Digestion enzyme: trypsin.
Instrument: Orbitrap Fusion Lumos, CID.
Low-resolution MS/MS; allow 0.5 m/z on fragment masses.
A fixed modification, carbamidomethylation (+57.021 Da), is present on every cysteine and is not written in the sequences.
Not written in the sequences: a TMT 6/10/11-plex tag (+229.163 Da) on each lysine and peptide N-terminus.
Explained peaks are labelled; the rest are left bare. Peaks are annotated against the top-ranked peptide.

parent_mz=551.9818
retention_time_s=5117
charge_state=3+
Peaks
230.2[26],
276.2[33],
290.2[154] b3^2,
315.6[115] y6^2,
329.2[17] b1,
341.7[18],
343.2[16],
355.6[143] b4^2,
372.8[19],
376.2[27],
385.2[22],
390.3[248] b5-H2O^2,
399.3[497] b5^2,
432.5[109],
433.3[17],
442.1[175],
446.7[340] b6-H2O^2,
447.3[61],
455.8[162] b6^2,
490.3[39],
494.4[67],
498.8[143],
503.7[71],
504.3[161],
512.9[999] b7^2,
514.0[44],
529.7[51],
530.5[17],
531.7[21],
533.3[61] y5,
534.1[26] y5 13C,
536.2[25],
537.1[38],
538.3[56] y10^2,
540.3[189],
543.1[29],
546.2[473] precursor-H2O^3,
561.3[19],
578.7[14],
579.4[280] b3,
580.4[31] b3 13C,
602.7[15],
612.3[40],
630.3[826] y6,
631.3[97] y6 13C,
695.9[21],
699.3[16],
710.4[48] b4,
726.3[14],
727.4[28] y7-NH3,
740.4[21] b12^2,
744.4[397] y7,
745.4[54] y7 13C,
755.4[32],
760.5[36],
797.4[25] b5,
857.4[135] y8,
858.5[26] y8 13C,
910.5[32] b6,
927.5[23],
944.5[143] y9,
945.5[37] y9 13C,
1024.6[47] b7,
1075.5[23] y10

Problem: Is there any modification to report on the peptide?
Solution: No, there is none to report.

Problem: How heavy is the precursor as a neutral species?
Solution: It comes to 1652.924 Da, via (m/z − 1.00728) × 3.

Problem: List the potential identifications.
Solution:
* VLHMSLNPTSVAR [secure, 99%]

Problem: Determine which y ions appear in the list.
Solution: y5, y6, y7, y8, y9 and y10.

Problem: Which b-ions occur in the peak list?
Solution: b1, b3, b4, b5, b6, b7 and b12.